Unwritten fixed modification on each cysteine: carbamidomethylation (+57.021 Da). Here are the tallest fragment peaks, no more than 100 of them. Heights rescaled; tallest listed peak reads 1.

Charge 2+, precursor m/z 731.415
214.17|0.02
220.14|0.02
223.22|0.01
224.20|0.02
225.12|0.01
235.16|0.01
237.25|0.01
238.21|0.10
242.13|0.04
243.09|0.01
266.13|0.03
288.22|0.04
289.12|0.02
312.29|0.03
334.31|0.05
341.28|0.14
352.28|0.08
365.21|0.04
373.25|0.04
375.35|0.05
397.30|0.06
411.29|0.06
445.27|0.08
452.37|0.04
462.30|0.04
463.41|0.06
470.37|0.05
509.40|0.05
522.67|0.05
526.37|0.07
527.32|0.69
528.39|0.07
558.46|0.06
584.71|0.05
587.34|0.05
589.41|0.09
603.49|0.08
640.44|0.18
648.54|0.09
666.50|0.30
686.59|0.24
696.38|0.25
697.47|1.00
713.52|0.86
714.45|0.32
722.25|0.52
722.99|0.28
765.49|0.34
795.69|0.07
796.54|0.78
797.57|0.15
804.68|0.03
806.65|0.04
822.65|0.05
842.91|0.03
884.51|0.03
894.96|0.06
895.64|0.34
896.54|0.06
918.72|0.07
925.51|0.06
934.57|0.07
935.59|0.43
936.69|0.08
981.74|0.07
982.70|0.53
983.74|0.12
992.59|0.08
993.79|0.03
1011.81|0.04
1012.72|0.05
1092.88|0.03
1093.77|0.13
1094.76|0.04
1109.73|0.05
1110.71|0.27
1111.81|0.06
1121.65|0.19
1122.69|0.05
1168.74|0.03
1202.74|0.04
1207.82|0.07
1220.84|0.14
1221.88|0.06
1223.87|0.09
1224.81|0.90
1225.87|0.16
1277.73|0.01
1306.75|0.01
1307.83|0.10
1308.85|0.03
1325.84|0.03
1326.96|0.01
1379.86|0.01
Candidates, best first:
- TK(+8.01)NQSVVGIGEVSK(+8.01) (prob. 99%)
Modified residues: a heavy SILAC label on K2 and a heavy SILAC label on K14 | Formula: C49[13C]12H108N14[15N]4O22 | Share of listed intensity explained: 68% | Bond coverage: 12 of 13 | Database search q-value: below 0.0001 | Source protein: Uncharacterized protein (NWMN_2045, A0A0H3K9S4) | Location: 190-203 | Species: Staphylococcus aureus | Residues the ladder does not order: T1-K2
Annotation:
- 224.20: y2-H2O
- 238.21: b2
- 242.13: y2
- 334.31: b3-H2O
- 341.28: y3
- 352.28: b3
- 462.30: b4-H2O
- 463.41: b4-NH3
- 470.37: y4
- 509.40: y5-H2O
- 527.32: y5
- 528.39: y5 13C
- 640.44: y6
- 648.54: b6-H2O
- 666.50: b6
- 697.47: y7
- 722.25: parent-H2O++
- 765.49: b7
- 796.54: y8
- 797.57: y8 13C
- 822.65: b8
- 895.64: y9
- 896.54: y9 13C
- 935.59: b9
- 936.69: b9 13C
- 982.70: y10
- 983.74: y10 13C
- 992.59: b10
- 993.79: b10 13C
- 1093.77: a11 or y11-NH3
- 1110.71: y11
- 1111.81: y11 13C
- 1121.65: b11
- 1122.69: b11 13C
- 1202.74: b12-H2O
- 1220.84: b12
- 1221.88: b12 13C
- 1224.81: y12
- 1225.87: y12 13C
- 1307.83: b13
- 1308.85: b13 13C

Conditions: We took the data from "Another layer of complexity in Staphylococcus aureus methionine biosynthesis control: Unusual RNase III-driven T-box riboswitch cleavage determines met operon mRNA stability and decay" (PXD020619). Sample organism: Staphylococcus aureus subsp. aureus str. Newman. Conditions of this sample: strain: Newman; material: cells; medium: chemically defined medium without methionine; treatment: methionine addition after methionine deprivation; dose: 10 mM methionine. Digestion: trypsin. Fragment masses are of low resolution, good to about 0.5 m/z.